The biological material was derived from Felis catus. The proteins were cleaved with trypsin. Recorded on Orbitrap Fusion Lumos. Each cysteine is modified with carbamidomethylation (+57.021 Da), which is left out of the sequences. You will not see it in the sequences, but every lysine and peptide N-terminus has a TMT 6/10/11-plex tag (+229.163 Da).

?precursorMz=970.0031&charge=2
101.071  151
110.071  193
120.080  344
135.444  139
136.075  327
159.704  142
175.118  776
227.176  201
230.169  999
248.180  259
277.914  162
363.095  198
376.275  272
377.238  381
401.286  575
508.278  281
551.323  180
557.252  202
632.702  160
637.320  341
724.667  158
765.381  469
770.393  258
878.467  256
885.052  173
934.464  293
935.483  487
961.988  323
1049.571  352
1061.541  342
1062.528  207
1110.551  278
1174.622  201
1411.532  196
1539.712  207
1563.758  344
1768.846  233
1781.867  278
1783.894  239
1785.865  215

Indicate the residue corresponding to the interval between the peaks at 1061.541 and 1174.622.
Peak-to-peak difference 113.081; matches leucine or isoleucine (L/I), residue mass 113.084.

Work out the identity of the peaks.
m/z 230.169: intact tag
m/z 175.118: y1
m/z 401.286: y3
m/z 935.483: b6
m/z 765.381: b4
m/z 377.238: b1
m/z 120.080: immonium F
m/z 1061.541: y9
m/z 637.320: b3
m/z 508.278: b2
m/z 878.467: b5
m/z 1174.622: y10
m/z 363.095: internal-CSD
m/z 101.071: immonium Q

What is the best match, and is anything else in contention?
FMEQLGIQCSDLLR [99%]

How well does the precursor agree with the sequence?
Computed m/z 970.0026, giving +0.5 ppm error.

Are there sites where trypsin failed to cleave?
No.

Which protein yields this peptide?
glucuronosyltransferase (UGT3A2, A0ABI7Y1P7), residues 111 to 124.